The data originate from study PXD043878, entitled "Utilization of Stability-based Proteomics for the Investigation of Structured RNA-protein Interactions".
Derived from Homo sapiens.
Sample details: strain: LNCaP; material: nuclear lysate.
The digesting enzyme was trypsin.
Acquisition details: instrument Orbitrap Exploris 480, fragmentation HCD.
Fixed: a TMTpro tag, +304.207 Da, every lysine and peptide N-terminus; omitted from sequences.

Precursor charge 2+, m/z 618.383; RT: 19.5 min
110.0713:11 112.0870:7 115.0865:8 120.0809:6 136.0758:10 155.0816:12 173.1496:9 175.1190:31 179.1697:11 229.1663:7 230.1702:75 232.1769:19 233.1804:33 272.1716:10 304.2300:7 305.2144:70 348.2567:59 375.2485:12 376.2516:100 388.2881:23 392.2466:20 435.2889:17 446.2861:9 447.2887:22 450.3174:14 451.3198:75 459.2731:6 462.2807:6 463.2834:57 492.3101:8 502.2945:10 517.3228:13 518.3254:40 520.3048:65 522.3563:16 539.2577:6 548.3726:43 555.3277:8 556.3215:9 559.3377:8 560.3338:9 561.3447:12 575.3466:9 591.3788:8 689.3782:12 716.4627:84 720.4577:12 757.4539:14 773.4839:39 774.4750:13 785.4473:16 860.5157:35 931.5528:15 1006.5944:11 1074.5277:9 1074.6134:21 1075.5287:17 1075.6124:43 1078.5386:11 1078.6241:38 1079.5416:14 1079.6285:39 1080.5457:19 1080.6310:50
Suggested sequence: ASGPPAK
Probability: 99%
Theoretical neutral mass: 1234.7531 Da
Intensity explained: 44%
Backbone bonds with an ion: 5 of 6
Neutral mass: 1234.751 Da
Residues the ladder does not order: none
Peak assignments: y1 +K 451.3198, y2 +A 522.3563, y4 +PP 716.4627, y5 +G 773.4839, y6 +S 860.5157, b1 +A 376.2516, b2 +S 463.2834, b3 +G 520.3048, b6 +PPA 785.4473, b3-H2O 502.2945, a1 348.2567, a2 435.2889, a3 492.3101, a6 757.4539, cleaved tag 305.2144